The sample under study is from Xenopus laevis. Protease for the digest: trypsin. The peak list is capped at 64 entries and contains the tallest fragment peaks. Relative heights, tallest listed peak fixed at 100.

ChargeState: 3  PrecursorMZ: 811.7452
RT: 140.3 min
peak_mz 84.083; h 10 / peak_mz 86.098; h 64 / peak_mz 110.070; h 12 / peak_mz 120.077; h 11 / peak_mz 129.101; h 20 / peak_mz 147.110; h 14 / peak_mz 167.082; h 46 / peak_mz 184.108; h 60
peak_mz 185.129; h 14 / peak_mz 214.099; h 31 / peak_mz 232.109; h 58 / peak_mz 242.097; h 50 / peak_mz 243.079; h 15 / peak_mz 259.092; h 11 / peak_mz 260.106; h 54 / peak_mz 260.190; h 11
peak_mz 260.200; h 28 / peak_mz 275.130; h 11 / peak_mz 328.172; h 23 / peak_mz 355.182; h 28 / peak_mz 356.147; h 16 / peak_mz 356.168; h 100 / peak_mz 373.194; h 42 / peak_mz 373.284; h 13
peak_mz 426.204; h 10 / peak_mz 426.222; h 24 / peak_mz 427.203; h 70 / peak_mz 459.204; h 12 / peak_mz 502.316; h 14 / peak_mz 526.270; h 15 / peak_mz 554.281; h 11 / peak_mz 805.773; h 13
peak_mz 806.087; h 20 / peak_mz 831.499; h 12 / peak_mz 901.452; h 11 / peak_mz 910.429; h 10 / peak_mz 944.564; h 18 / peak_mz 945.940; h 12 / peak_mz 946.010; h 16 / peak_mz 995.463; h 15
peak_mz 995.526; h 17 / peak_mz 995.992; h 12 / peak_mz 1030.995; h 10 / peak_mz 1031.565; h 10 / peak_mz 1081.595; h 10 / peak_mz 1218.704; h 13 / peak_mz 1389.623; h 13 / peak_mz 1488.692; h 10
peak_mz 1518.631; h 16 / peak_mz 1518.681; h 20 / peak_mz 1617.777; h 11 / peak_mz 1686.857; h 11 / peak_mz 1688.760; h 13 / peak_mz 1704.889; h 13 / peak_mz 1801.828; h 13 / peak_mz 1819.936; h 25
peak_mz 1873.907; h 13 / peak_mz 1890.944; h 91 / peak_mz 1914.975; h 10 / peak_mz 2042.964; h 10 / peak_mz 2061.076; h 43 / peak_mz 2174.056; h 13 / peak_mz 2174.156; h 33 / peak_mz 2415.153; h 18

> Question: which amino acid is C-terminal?
K = lysine.

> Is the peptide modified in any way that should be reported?
No, there is none to report.

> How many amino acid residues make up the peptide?
21 amino acid residues.

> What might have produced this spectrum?
QMIAVADENQDHHLSLEEILK - 0.99

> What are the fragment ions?
- 84.083: immonium K-NH3
- 86.098: immonium L/I
- 110.070: immonium H
- 129.101: y1-H2O
- 147.110: y1
- 185.129: internal-IA
- 232.109: a2
- 242.097: b2-H2O
- 243.079: b2-NH3
- 259.092: internal-EE
- 260.106: b2
- 260.200: y2
- 275.130: internal-HH
- 355.182: b3-H2O
- 356.168: b3-NH3
- 373.194: b3
- 373.284: y3
- 426.222: b4-H2O
- 427.203: b4-NH3
- 502.316: y4
- 526.270: b5-NH3
- 805.773: precursor-H2O 3+
- 806.087: precursor-NH3 3+
- 831.499: y7
- 901.452: y15-H2O 2+
- 910.429: y15 2+
- 944.564: y8
- 945.940: y16 2+
- 995.526: y17 2+
- 1030.995: b18 2+
- 1081.595: y9
- 1218.704: y10
- 1686.857: y14-H2O
- 1704.889: y14
- 1801.828: y15-H2O
- 1819.936: y15
- 1873.907: y16-NH3
- 1890.944: y16
- 2042.964: b18-H2O
- 2061.076: y18
- 2174.056: b19
- 2174.156: y19

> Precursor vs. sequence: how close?
The error is +5.4 ppm relative to the theoretical m/z of 811.7408.

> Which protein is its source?
45 kDa calcium-binding protein (sdf4.S, A0A974CCS7), residues 319 to 339.